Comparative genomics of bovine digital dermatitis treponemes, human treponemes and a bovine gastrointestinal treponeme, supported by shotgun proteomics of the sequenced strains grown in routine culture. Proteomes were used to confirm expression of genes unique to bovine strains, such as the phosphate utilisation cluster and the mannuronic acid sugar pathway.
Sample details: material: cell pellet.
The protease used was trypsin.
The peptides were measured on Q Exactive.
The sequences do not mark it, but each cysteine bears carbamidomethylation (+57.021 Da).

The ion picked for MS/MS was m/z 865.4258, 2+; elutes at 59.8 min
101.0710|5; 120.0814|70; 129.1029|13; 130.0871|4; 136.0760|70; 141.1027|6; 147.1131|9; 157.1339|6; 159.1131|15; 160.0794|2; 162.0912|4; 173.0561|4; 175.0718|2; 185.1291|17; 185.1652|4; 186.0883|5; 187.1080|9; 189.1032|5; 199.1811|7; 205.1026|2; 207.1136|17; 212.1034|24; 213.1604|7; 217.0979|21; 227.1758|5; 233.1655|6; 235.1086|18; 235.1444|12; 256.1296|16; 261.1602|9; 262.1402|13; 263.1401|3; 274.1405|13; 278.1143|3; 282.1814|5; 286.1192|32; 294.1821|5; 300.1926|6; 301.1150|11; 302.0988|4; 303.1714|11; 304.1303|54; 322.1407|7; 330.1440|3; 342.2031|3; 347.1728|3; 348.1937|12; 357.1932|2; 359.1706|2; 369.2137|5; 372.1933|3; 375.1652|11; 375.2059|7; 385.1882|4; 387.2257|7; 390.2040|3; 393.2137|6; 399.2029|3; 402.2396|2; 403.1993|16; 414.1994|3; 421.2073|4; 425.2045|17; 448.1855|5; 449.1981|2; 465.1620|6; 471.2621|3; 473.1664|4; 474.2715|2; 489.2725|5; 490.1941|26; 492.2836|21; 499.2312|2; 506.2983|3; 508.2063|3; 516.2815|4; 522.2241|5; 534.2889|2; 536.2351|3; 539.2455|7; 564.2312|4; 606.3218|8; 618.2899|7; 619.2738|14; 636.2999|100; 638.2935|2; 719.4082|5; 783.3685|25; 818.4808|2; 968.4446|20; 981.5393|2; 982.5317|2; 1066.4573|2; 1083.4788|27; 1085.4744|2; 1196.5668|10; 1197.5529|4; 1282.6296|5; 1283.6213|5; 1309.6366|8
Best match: FSSVLIDGQFPNYDK, high
PTMs: none; Explained intensity: 75%; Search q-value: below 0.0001; Order not shown by the fragments: F1-S2, G8-Q9
Labelled peaks:
y1 +K: 147.1131
y2 +D: 262.1402
y3 +Y: 425.2045
y4 +N: 539.2455
y5 +P: 636.2999
y6 +F: 783.3685
y8 +GQ: 968.4446
y9 +D: 1083.4788
y10 +I: 1196.5668
y11 +L: 1309.6366
b2 +FS: 235.1086
b3 +S: 322.1407
b4 +V: 421.2073
b5 +L: 534.2889
y1-H2O: 129.1029
y1-NH3: 130.0871
y4-NH3: 522.2241
y5-H2O: 618.2899
y5-NH3: 619.2738
y9-NH3: 1066.4573
b2-H2O: 217.0979
b3-H2O: 304.1303
b4-H2O: 403.1993
b5-H2O: 516.2815
a2: 207.1136
a4: 393.2137
a5: 506.2983
internal SV-CO: 159.1131
internal DG: 173.0561
internal SS: 175.0718
internal VL-CO: 185.1652
internal GQ: 186.0883
internal SV: 187.1080
internal LI-CO: 199.1811
internal PN: 212.1034
internal VL: 213.1604
internal LI: 227.1758
internal SSV-H2O: 256.1296
internal SSV: 274.1405
internal NY: 278.1143
internal SVL-H2O: 282.1814
internal SVL: 300.1926
internal DGQ: 301.1150
internal LID: 342.2031
internal FPN: 359.1706
internal PNY: 375.1652
internal SSVL: 387.2257
internal IDGQ: 414.1994
internal DGQF: 448.1855
internal PNYD: 490.1941
Imm-Q: 101.0710
Imm-F: 120.0814
Imm-Y: 136.0760